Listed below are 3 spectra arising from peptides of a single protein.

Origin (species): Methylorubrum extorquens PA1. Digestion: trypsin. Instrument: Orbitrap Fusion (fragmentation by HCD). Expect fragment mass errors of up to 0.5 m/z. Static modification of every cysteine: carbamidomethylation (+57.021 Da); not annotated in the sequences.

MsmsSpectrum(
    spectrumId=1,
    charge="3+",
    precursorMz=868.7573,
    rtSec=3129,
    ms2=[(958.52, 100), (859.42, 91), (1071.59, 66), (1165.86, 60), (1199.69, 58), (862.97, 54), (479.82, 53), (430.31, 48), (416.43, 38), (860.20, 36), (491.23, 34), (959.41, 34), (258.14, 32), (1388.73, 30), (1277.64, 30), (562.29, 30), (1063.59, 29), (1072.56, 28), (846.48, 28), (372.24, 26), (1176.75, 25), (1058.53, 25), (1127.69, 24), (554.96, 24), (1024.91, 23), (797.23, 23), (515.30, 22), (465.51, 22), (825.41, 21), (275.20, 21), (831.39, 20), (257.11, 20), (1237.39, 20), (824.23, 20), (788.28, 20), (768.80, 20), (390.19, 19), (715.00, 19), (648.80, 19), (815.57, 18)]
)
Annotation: 958.52 = b9, 859.42 = b8, 1071.59 = b10, 1165.86 = b21^2, 1199.69 = b11, 862.97 = p-H2O^3, 479.82 = b9^2, 430.31 = b8^2, 491.23 = y4, 959.41 = b9 13C, 1277.64 = y11, 562.29 = y5, 1063.59 = y9, 1072.56 = b10 13C, 372.24 = y3-H2O, 1176.75 = y10, 1024.91 = y18^2, 275.20 = y2, 831.39 = a8 or y22^3, 1237.39 = y22-H2O^2, 824.23 = y14^2, 788.28 = b7, 390.19 = y3, 715.00 = b13^2
Potential peptides:
1) LGRDDCAAVLQQTLDEEKATDQK (confidence 0.99)

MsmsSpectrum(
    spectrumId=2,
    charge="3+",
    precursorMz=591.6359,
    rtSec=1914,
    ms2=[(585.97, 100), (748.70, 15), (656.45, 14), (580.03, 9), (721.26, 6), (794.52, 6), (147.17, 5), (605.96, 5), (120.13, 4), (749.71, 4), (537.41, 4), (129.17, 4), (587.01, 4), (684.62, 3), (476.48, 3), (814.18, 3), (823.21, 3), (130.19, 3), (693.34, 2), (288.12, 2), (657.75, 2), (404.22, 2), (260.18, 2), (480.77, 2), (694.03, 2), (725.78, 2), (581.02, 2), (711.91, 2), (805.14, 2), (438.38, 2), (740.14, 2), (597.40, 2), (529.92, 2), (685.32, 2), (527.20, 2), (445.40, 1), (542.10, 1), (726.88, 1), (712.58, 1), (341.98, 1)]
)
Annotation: 585.97 = p-H2O^3, 748.70 = b13-H2O^2 or b13-NH3^2, 794.52 = y13^2, 147.17 = y1, 605.96 = y10^2, 120.13 = immonium F, 537.41 = y9^2, 129.17 = y1-H2O, 476.48 = b8-H2O^2, 823.21 = y14^2, 693.34 = b12^2
Potential peptides:
1) QGFETHLRETEGQIK (confidence 0.99)

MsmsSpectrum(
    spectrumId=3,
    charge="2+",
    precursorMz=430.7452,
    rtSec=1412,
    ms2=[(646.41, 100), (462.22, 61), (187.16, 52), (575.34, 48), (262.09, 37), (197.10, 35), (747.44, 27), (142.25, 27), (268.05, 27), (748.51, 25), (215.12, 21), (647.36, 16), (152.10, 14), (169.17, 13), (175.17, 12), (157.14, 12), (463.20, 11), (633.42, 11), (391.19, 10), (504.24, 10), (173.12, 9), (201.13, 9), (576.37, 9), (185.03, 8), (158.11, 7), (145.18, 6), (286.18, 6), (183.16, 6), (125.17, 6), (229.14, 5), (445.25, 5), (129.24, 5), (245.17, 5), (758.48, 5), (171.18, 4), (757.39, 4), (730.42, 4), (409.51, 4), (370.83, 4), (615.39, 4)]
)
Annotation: 646.41 = y6, 462.22 = y4, 187.16 = a2, 575.34 = y5, 262.09 = y2, 197.10 = b2-H2O, 747.44 = y7, 268.05 = b3-H2O, 215.12 = b2, 647.36 = y6 13C, 175.17 = y1, 157.14 = y1-H2O, 463.20 = y4 13C, 391.19 = y3, 576.37 = y5 13C, 286.18 = b3, 445.25 = y4-NH3, 245.17 = y2-NH3, 730.42 = y7-NH3
Potential peptides:
1) LTALAESR (confidence 0.99)

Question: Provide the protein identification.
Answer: Ferritin-like domain-containing protein (BK022_08380, A0A1S1P6T4).

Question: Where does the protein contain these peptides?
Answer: QGFETHLRETEGQIK (47-61), LGRDDCAAVLQQTLDEEKATDQK (131-153), LTALAESR (154-161).

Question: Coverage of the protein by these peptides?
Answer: 28% of the sequence (46 out of 167 residues).